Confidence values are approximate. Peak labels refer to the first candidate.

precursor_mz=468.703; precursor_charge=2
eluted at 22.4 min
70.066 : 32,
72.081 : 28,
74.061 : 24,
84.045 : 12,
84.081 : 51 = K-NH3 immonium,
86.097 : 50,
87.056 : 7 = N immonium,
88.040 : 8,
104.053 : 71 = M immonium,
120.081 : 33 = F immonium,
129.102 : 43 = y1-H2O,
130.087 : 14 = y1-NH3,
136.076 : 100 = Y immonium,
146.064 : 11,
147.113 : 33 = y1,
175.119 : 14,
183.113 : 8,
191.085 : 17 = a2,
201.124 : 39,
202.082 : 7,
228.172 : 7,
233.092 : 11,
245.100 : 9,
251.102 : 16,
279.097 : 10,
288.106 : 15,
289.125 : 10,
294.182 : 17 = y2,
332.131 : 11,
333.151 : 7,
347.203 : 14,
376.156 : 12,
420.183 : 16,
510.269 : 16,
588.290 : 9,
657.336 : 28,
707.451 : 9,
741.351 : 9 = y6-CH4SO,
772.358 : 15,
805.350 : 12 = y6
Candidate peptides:
1) MSNYM(ox)FK (0.70)
2) M(ox)SNYMFK (0.25)
These differ only in where the modification sits.
Neutral mass: 935.391 Da
Probably mixed in: YDFYTAR, charge 2, m/z 468.22; its peaks: y1 175.119, b2 279.097, y3 347.203, y4 510.269, y5 657.336, y6 772.358

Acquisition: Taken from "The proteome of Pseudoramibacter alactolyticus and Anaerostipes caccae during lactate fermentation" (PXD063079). The study covers Anaerostipes caccae and Pseudoramibacter alactolyticus. The sample: material: cells; time: mid-exponential phase. Digestion: trypsin. Mass spectrometer Q Exactive, fragmentation HCD.